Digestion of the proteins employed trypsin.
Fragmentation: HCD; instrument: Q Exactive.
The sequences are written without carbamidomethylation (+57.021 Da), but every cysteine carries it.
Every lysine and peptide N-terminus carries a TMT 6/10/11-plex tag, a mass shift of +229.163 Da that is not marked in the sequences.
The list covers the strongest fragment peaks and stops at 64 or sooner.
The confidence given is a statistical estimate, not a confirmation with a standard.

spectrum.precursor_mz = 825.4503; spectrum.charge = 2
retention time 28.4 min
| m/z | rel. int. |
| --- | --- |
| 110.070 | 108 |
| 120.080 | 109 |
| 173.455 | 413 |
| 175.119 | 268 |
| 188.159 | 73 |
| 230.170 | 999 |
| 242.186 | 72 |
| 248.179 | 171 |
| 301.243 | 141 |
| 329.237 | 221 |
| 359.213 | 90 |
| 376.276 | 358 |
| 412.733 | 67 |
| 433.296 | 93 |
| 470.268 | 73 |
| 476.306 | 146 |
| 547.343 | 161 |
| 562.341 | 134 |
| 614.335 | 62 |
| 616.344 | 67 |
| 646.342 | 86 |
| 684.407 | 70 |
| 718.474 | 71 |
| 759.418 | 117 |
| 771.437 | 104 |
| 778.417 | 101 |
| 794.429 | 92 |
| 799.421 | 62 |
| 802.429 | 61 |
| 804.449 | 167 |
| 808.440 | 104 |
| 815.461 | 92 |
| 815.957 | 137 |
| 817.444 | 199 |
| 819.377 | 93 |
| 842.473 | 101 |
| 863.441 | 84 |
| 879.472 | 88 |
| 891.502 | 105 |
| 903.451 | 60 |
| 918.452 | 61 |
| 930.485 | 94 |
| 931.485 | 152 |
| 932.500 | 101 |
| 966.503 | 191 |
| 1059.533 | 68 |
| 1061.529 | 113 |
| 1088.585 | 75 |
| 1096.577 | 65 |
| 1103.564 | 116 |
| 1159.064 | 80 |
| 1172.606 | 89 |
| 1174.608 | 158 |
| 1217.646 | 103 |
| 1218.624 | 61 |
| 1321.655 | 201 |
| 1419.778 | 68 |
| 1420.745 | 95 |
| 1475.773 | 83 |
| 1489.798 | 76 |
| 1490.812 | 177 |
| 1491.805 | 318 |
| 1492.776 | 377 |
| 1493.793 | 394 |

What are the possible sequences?
VFAHSAPIFFER - 99%

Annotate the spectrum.
cleaved tag	230.170
y1	175.119
b1	329.237
y11	1321.655
y8	966.503
b3	547.343
y10	1174.608
b2	476.306
a1	301.243
y9	1103.564
imm F	120.080
imm H	110.070
y6	808.440
b5	771.437
b6	842.473
y7	879.472
b11	1475.773
b7^2+	470.268
b4	684.407
b6-H2O^2+	412.733

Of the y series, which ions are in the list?
y1, y6, y7, y8, y9, y10 and y11.

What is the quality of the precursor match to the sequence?
Calculated m/z 825.4537 implies an error of -4.1 ppm.